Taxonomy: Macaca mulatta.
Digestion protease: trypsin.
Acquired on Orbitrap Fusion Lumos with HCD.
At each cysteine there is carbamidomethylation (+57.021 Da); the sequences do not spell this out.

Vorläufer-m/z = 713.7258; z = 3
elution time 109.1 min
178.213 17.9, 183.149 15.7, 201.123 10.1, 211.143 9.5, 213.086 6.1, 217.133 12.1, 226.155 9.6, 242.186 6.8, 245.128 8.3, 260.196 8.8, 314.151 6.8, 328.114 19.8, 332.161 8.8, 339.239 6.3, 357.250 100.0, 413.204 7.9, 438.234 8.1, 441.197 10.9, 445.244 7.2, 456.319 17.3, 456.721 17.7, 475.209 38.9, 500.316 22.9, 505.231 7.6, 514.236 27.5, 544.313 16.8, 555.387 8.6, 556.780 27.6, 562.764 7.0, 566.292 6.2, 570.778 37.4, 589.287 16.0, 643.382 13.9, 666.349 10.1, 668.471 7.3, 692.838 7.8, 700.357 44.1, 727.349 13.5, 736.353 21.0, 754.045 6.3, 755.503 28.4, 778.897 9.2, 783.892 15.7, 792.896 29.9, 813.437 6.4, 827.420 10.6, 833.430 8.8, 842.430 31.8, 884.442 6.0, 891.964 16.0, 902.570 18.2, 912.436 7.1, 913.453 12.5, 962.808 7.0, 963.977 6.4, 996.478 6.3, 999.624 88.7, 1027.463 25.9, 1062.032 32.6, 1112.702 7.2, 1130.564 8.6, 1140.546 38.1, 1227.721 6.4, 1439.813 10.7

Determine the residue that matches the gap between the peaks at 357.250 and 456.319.
They sit 99.069 apart, and that matches valine (V) (residue mass 99.068).

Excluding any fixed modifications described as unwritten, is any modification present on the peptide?
No reportable modification.

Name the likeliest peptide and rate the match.
  GRTCPKPDDLPFSIVVPLK, probability 99%

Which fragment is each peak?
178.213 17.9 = ?, 183.149 15.7 = int. LP-28, 201.123 10.1 = int. SI, 211.143 9.5 = int. LP, 213.086 6.1 = int. PD, 217.133 12.1 = int. PF-28, 226.155 9.6 = int. PK, 242.186 6.8 = y2-18, 245.128 8.3 = int. PF, 260.196 8.8 = y2, 314.151 6.8 = int. PFS-18, 328.114 19.8 = int. PDD, 332.161 8.8 = int. PFS, 339.239 6.3 = y3-18, 357.250 100.0 = y3, 413.204 7.9 = ?, 438.234 8.1 = int. PKPD, 441.197 10.9 = int. PDDL, 445.244 7.2 = int. LPFS, 456.319 17.3 = y4, 456.721 17.7 = b8^2, 475.209 38.9 = b4, 500.316 22.9 = y9^2, 505.231 7.6 = b9-18^2, 514.236 27.5 = b9^2, 544.313 16.8 = int. PFSIV, 555.387 8.6 = y5, 556.780 27.6 = ?, 562.764 7.0 = ?, 566.292 6.2 = ?, 570.778 37.4 = b10^2, 589.287 16.0 = ?, 643.382 13.9 = int. PFSIVV, 666.349 10.1 = int. PKPDDL, 668.471 7.3 = y6, 692.838 7.8 = b12^2, 700.357 44.1 = b6, 727.349 13.5 = b13-18^2, 736.353 21.0 = b13^2, 754.045 6.3 = ?, 755.503 28.4 = y7, 778.897 9.2 = ?, 783.892 15.7 = b14-18^2, 792.896 29.9 = b14^2, 813.437 6.4 = ?, 827.420 10.6 = ?, 833.430 8.8 = b15-18^2, 842.430 31.8 = b15^2, 884.442 6.0 = a8, 891.964 16.0 = b16^2, 902.570 18.2 = y8, 912.436 7.1 = b8, 913.453 12.5 = ?, 962.808 7.0 = ?, 963.977 6.4 = ?, 996.478 6.3 = ?, 999.624 88.7 = y9, 1027.463 25.9 = b9, 1062.032 32.6 = ?, 1112.702 7.2 = y10, 1130.564 8.6 = ?, 1140.546 38.1 = b10, 1227.721 6.4 = ?, 1439.813 10.7 = y13

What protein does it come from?
Beta-2-glycoprotein 1 (APOH, F6UM69), residues 47 to 65; the same sequence is also encoded elsewhere (other genes: 1).

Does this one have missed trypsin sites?
The sequence shows 1: after R2.

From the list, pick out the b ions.
b4, b6, b8, b9, b10, b12, b13, b14, b15 and b16.

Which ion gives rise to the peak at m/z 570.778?
What appears at m/z 570.778 is b10^2, namely the first 10 residues (GRTCPKPDDL), charge 2+.